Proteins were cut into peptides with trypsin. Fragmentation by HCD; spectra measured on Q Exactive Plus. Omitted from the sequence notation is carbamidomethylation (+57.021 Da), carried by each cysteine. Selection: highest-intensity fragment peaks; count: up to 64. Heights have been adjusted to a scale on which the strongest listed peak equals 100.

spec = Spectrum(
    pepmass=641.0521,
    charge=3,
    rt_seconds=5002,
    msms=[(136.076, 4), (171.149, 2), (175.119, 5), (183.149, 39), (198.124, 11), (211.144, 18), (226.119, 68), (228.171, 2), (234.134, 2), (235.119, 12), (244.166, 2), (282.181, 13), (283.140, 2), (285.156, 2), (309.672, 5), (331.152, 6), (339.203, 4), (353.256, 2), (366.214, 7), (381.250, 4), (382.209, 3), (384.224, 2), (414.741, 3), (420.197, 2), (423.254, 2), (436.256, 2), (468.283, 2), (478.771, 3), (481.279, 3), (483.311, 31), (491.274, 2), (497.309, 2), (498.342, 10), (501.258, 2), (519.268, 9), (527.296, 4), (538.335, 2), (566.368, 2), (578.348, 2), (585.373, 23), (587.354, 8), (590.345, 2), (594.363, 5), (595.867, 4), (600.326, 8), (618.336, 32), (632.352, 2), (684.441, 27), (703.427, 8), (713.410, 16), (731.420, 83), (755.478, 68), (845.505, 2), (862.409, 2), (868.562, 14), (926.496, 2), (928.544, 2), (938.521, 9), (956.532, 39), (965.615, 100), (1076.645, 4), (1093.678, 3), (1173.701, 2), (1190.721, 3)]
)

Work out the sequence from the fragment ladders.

The precursor is at m/z 641.0521, its charge is 3+, and its neutral mass is 1920.134 Da.

y ions: C-terminus first, starting mass water plus a proton (19.018):
y1 175.119: +156.101 = R
y? 498.342: +323.223 = a gap, not read here
y? 585.373: +87.031 = S
y? 684.441: +99.068 = V
y? 755.478: +71.037 = A
y? 868.562: +113.084 = L/I
y? 965.615: +97.053 = P
y? 1093.678: +128.063 = Q
y? 1190.721: +97.043 = P
Between the last y ion and the whole peptide (MH+): 730.42 = a gap, not read here

b series, N-terminal residue first, counted from a proton (1.007):
b2 235.119: +234.112 = a gap that may be A + Y, or F + S, or H + P (this step gives no order)
b4 420.197: +185.078 = a gap that may be A + N, or G + Q (this step gives no order)
b5 519.268: +99.071 = V
b6 618.336: +99.068 = V
b7 731.420: +113.084 = L/I
b9 956.532: +225.112 = a gap that may be P + Q (this step gives no order)

So far the sequence reads <234.112><185.078>VVLPQPLAVS<323.223>R, with masses in place of the unread parts. L is written for L/I.

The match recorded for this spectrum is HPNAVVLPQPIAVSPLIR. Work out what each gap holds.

HP weighs 234.112, for the gap of 234.112.
NA weighs 185.080, for the gap of 185.078.
PLI weighs 323.221, for the gap of 323.223.
The peptide's calculated mass is 1920.131 Da.

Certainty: 0.99
Peak identities: 965.615: y9; 731.420: b7; 755.478: y7; 226.119: int(PQ); 956.532: b9; 183.149: int(LP-CO); 618.336: b6; 483.311: y9++; 684.441: y6; 585.373: y5; 211.144: int(LP); 713.410: b7-H2O; 868.562: y8; 282.181: int(PIA); 235.119: b2; 198.124: int(PQ-CO); 498.342: y4; 519.268: b5; 938.521: b9-H2O; 703.427: a7; 600.326: b6-H2O; 587.354: y11-NH3++; 366.214: b7++; 331.152: b3-H2O; 175.119: y1; 594.363: int(PNAVVL); 309.672: b6++; 595.867: y11++; 339.203: int(LPQ); 527.296: b10++; 1076.645: y10-NH3; 381.250: int(PIAV); 478.771: b9++; 481.279: int(PNAVV); 414.741: b8++; 382.209: int(PNAV); 1190.721: y11; 1093.678: y10; 590.345: a6; 384.224: int(NAVV); 1173.701: y11-NH3; 436.256: int(LPQP); 501.258: b5-H2O; 283.140: int(PNA); 468.283: int(PIAVS); 420.197: b4; 491.274: a5; 538.335: y10-H2O++; 285.156: int(NAV)